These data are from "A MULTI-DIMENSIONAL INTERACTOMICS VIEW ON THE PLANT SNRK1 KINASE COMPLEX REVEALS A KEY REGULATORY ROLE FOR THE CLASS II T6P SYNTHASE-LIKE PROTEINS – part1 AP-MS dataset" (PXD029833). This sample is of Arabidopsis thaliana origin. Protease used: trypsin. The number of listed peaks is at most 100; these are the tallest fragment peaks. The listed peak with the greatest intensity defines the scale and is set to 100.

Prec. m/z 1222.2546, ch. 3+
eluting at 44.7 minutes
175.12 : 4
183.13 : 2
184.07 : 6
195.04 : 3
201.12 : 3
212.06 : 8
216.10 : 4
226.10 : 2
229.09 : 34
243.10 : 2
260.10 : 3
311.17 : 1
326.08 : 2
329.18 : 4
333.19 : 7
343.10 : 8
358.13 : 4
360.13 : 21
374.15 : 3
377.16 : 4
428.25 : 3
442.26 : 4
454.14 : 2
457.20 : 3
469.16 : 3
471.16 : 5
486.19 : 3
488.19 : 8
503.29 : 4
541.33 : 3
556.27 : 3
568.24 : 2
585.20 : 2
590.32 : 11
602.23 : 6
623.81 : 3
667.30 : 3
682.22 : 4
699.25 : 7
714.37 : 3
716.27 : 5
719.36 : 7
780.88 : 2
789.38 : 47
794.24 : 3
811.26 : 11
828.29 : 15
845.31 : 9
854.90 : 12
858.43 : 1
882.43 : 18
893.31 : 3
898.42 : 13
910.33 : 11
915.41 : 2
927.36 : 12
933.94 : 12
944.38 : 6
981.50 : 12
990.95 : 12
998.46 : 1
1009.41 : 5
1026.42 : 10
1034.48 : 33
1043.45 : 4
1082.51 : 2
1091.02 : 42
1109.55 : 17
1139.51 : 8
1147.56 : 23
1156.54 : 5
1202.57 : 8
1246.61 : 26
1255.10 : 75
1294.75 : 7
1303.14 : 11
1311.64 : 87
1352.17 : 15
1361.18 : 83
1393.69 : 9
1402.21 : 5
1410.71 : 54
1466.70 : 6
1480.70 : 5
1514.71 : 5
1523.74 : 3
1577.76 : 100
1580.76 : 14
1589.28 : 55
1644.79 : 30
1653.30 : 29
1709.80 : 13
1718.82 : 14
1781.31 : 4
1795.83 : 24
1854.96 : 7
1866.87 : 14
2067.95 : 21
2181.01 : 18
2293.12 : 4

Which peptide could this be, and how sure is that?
{"NNMQNNEVVLSQILSNASMPSFHQVYESGLGTR": 0.99}

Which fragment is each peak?
| m/z | ion |
|---|---|
| 175.12 | y1 |
| 333.19 | y3 |
| 503.29 | y5 |
| 590.32 | y6 |
| 719.36 | y7 |
| 882.43 | y8 |
| 981.50 | y9 |
| 1109.55 | y10 |
| 1246.61 | y11 |
| 623.81 | y11(2+) |
| 1393.69 | y12 |
| 1480.70 | y13 |
| 1577.76 | y14 |
| 789.38 | y14(2+) |
| 854.90 | y15(2+) |
| 1795.83 | y16 |
| 898.42 | y16(2+) |
| 1866.87 | y17 |
| 933.94 | y17(2+) |
| 990.95 | y18(2+) |
| 2067.95 | y19 |
| 1034.48 | y19(2+) |
| 2181.01 | y20 |
| 1091.02 | y20(2+) |
| 1147.56 | y21(2+) |
| 1255.10 | y23(2+) |
| 1311.64 | y24(2+) |
| 1361.18 | y25(2+) |
| 1410.71 | y26(2+) |
| 1589.28 | y29(2+) |
| 1653.30 | y30(2+) |
| 1718.82 | y31(2+) |
| 229.09 | b2 |
| 360.13 | b3 |
| 488.19 | b4 |
| 602.23 | b5 |
| 716.27 | b6 |
| 845.31 | b7 |
| 944.38 | b8 |
| 1043.45 | b9 |
| 1156.54 | b10 |
| 780.88 | y14-NH3(2+) |
| 1082.51 | y20-NH3(2+) |
| 1202.57 | y22-H2O(2+) |
| 1303.14 | y24-NH3(2+) |
| 1352.17 | y25-H2O(2+) |
| 1402.21 | y26-NH3(2+) |
| 1523.74 | y28-NH3(2+) |
| 1644.79 | y30-NH3(2+) |
| 1709.80 | y31-H2O(2+) |
| 212.06 | b2-NH3 |
| 343.10 | b3-NH3 |
| 471.16 | b4-NH3 |
| 585.20 | b5-NH3 |
| 699.25 | b6-NH3 |
| 828.29 | b7-NH3 |
| 927.36 | b8-NH3 |
| 1026.42 | b9-NH3 |
| 1139.51 | b10-NH3 |
| 1466.70 | b13-H2O |
| 1580.76 | b14-NH3 |
| 216.10 | internal SQ |
| 243.10 | internal QN |
| 260.10 | internal MQ |
| 311.17 | internal LSQ-H2O |
| 329.18 | internal LSQ |
| 358.13 | internal NNE |
| 374.15 | internal NMQ |
| 428.25 | internal VLSQ |
| 442.26 | internal LSQI |
| 457.20 | internal NNEV |
| 486.19 | internal QNNE |

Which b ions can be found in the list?
b2, b3, b4, b5, b6, b7, b8, b9 and b10.

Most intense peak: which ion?
At m/z 1577.76 the ion is y14, which denotes the last 14 residues (PSFHQVYESGLGTR), charge 1+.

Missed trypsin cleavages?
Count: 0.